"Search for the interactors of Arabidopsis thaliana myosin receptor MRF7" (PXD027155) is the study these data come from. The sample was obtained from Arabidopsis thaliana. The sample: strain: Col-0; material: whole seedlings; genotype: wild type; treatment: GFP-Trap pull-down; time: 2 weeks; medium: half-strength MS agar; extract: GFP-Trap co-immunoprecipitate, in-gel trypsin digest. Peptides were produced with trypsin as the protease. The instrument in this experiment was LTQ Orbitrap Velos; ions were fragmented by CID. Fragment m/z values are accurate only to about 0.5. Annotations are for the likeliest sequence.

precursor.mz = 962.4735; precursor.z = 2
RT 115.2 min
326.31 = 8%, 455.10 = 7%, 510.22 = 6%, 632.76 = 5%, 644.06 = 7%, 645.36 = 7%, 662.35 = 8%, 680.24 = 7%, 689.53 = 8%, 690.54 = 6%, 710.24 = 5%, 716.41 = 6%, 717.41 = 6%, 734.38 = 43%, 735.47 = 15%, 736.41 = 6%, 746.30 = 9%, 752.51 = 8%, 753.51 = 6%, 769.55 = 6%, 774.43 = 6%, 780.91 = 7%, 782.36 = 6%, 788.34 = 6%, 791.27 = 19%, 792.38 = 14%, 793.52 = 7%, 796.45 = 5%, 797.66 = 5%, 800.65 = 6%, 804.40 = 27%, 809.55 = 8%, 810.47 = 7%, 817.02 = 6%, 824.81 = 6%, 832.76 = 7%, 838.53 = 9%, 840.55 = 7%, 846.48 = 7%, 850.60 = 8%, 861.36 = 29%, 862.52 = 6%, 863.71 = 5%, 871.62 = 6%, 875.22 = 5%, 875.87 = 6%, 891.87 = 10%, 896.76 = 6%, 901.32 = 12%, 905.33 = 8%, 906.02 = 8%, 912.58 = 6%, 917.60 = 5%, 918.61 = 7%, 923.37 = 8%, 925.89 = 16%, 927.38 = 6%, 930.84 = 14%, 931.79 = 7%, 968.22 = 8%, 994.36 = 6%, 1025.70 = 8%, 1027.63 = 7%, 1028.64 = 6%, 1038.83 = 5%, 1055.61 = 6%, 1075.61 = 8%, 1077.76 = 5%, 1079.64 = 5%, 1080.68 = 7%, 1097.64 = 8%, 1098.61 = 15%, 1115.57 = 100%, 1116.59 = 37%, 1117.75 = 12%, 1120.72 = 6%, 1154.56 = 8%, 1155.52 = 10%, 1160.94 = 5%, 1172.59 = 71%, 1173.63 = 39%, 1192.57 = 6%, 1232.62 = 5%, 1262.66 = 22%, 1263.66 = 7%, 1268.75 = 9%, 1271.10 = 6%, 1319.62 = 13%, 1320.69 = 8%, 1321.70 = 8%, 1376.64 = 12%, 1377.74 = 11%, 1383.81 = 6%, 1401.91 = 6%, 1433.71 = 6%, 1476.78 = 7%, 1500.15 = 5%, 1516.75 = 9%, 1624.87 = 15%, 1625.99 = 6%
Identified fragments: 804.40 -> y7, 917.60 -> y8 +I, 1115.57 -> y10 +PT, 1262.66 -> y11 +F, 1376.64 -> y12 +N, 1624.87 -> y14 +TF, 662.35 -> b5, 809.55 -> b6 +F, 1120.72 -> b9 +PTI, 1476.78 -> b12 +DKL, 1097.64 -> y10-H2O, 1098.61 -> y10-NH3, 645.36 -> b5-NH3, 791.27 -> b6-H2O, 1116.59 -> y10 isotope, 1263.66 -> y11 isotope, 1377.74 -> y12 isotope, 1625.99 -> y14 isotope
Proposed peptide: E[+57.0215]ITFNFPTIDKLDGQE [tentative] / [+57.0215]-EITFNFPTIDKLDGQE [speculative]
These differ only in where the modification sits.